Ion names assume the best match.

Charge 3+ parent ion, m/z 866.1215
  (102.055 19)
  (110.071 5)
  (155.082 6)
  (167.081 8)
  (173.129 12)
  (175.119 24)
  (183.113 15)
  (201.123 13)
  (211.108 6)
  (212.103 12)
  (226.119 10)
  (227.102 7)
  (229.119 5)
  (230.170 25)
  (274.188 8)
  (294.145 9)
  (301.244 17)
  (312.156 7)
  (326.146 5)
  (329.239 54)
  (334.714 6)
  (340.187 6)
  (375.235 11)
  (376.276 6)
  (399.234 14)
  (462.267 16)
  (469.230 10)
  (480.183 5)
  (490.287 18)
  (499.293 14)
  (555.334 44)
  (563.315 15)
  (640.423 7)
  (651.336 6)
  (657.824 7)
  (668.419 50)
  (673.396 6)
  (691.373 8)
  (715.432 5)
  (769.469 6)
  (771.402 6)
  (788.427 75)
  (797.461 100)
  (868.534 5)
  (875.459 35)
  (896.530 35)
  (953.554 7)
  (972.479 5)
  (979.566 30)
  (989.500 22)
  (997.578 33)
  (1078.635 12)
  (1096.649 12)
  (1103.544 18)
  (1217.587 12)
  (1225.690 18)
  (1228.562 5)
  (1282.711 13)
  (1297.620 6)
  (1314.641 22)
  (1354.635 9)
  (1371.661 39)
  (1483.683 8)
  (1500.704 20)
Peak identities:
m/z 175.119: y1 +R
m/z 274.188: y2 +V
m/z 375.235: y3 +T
m/z 462.267: y4 +S
m/z 563.315: y5 +T
m/z 691.373: y6 +Q
m/z 788.427: y7 +P
m/z 875.459: y8 +S
m/z 989.500: y9 +N
m/z 1103.544: y10 +N
m/z 1217.587: y11 +N
m/z 1314.641: y12 +P
m/z 657.824: y12²⁺
m/z 1371.661: y13 +G
m/z 1500.704: y14 +E
m/z 329.239: b1 +[TMT6plex]-V
m/z 555.334: b3 +PE
m/z 668.419: b4 +I
m/z 797.461: b5 +E
m/z 896.530: b6 +V
m/z 997.578: b7 +T
m/z 1096.649: b8 +V
m/z 1225.690: b9 +E
m/z 1282.711: b10 +G
m/z 771.402: y7-NH3
m/z 972.479: y9-NH3
m/z 1297.620: y12-NH3
m/z 1354.635: y13-NH3
m/z 1483.683: y14-NH3
m/z 979.566: b7-H2O
m/z 1078.635: b8-H2O
m/z 301.244: a1
m/z 640.423: a4
m/z 769.469: a5
m/z 868.534: a6
m/z 155.082: internal GP
m/z 173.129: internal VT-CO
m/z 183.113: internal VT-H2O
m/z 201.123: internal VT
m/z 211.108: internal EV-H2O
m/z 212.103: internal PN
m/z 226.119: internal PQ
m/z 227.102: internal PE
m/z 229.119: internal EV
m/z 326.146: internal PNN
m/z 340.187: internal PEI
m/z 469.230: internal PEIE
m/z 102.055: imm E
m/z 230.170: tag ion
Best hit: [TMT6plex]-VPEIEVTVEGPNNNSPQTSTVR 0.99
Monoisotopic mass: 2595.3343 Da; Precursor error: +3.2 ppm; Intensity explained: 89%; Bonds covered: 20 of 21; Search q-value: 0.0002; Protein match: General transcription factor II-I (Gtf2i, Q5U2Y1); Residues whose order the peaks leave open: P2-E3

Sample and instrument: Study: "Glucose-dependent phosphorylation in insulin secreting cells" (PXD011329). The sample under study is from Rattus norvegicus. The study asks how glucose stimulation changes protein phosphorylation and kinase activity over time in insulin-secreting rat beta-cells. INS-1E cells were exposed to high glucose (16.7 mM) or kept at low glucose (2.5 mM) for 5, 30 and 60 min. Samples were TMT10plex-multiplexed, so each run holds several conditions, and both phospho-enriched and non-enriched fractions were analysed. Recorded for this sample: strain: INS-1E; material: cell lysate; medium: Krebs-Ringer bicarbonate HEPES buffer; extract: TiO2 phosphopeptide-enriched; multiplexed conditions: high glucose 16.7 mM and low glucose 2.5 mM at 5, 30 and 60 min. Proteins were digested with trypsin. The mass spectrometer was LTQ Orbitrap Elite.